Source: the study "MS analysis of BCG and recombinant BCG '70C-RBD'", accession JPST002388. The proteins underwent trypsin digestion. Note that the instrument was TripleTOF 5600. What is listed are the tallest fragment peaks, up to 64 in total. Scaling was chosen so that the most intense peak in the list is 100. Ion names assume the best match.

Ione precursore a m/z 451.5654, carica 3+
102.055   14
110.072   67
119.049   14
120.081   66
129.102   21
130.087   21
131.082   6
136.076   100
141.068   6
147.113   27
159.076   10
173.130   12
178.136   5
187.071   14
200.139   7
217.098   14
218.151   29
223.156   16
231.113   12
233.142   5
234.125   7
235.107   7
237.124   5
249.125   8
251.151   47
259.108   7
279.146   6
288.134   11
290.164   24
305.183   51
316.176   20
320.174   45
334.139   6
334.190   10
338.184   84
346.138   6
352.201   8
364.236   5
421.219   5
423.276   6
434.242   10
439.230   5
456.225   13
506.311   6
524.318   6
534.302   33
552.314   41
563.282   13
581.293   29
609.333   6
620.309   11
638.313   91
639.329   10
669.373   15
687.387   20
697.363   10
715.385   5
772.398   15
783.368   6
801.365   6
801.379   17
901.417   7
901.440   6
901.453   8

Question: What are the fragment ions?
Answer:
102.055 immonium E
110.072 immonium H
120.081 immonium F
129.102 y1-18
130.087 y1-17
131.082 internal-SA-28
136.076 immonium Y
141.068 internal-SA-18
147.113 y1
159.076 internal-SA
173.130 a2
187.071 internal-GE
200.139 y2-18
217.098 internal-FS-18
218.151 y2
223.156 internal-LH-28
235.107 internal-FS
251.151 internal-LH
305.183 y3
320.174 b3-18
334.139 internal-GEF
334.190 internal-HLT-18
338.184 b3
352.201 internal-HLT
364.236 internal-LHL
434.242 y4-18
524.318 a5
534.302 b5-18
552.314 b5
563.282 y5-18
581.293 y5
620.309 y6-18
638.313 y6
687.387 a6
697.363 b6-18
715.385 b6
772.398 b7
783.368 y7-18
801.379 y7
901.440 b8

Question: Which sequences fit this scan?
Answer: SLHLTYGEFSAK
Estimated probability: 98%

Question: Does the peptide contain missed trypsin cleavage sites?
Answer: Count: 0.

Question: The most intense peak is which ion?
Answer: The ion immonium Y gives the peak at m/z 136.076; it corresponds to the immonium ion of tyrosine.

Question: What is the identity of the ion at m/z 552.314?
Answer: It is b5 at m/z 552.314: the first 5 residues (SLHLT), charge 1+.